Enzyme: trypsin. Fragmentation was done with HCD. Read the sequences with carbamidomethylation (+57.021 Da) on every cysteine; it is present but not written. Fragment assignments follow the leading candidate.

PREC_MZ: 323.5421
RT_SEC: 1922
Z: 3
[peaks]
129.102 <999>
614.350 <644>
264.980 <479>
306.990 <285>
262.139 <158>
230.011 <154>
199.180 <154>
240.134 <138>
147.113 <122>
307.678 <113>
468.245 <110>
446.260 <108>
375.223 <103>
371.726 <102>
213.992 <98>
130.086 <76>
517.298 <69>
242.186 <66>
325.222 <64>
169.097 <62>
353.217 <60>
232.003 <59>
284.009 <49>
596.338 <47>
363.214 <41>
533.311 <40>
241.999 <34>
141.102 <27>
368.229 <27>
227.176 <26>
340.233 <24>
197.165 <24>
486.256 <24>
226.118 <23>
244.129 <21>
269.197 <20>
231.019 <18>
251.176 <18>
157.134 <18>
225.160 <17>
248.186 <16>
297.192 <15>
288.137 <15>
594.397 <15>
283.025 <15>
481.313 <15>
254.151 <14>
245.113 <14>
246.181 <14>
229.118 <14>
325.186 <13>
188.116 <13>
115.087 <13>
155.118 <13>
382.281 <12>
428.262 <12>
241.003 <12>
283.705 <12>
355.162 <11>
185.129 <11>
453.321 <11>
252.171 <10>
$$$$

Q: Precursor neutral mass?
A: Multiplying (m/z − 1.00728) by 3 gives a neutral mass of 967.604 Da.

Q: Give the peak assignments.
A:
m/z 147.11: y1
m/z 262.14: y2
m/z 375.22: y3
m/z 188.12: y3 2+
m/z 446.26: y4
m/z 517.30: y5
m/z 614.35: y6
m/z 307.68: y6 2+
m/z 371.73: y7 2+
m/z 227.18: b2
m/z 594.40: b6
m/z 129.10: y1-H2O
m/z 130.09: y1-NH3
m/z 244.13: y2-H2O
m/z 245.11: y2-NH3
m/z 596.34: y6-H2O
m/z 363.21: y7-NH3 2+
m/z 199.18: a2
m/z 240.13: int(PAA)
m/z 297.19: int(KPA)
m/z 353.22: int(PAAL)
m/z 368.23: int(KPAA)
m/z 468.25: int(PAALD)

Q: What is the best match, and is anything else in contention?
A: LIKPAALDK [99%]

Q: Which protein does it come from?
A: Centrosomal protein of 162 kDa (CEP162, Q5TB80), residues 562 to 570.